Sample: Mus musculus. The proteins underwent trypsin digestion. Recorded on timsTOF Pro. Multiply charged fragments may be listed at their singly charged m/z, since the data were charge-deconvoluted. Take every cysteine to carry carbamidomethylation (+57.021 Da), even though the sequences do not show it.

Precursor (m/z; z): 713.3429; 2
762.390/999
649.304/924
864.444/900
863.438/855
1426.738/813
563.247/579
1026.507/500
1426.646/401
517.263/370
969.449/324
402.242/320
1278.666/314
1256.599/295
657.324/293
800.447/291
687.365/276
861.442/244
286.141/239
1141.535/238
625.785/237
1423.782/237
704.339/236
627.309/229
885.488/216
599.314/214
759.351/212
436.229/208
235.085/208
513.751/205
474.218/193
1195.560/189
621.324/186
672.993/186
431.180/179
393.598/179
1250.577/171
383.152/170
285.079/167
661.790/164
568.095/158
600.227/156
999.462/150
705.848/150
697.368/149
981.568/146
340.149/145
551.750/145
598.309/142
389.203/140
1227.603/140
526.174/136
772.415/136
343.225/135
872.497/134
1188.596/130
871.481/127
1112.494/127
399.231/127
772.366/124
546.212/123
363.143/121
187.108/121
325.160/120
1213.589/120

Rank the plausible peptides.
DVANYTLSCNLR (0.99)

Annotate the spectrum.
187.108 (a2), 286.141 (b3), 383.152 (b4-NH3), 402.242 (y3), 513.751 (y8 2+), 546.212 (b5-NH3), 563.247 (b5), 649.304 (y5), 704.339 (prec-H2O 2+), 762.390 (y6), 863.438 (y7), 864.444 (y7 isotope), 1026.507 (y8)

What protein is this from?
Cilia- and flagella-associated protein 43 (Cfap43, E9Q7R9), residues 1600 to 1611.

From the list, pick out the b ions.
b3 and b5.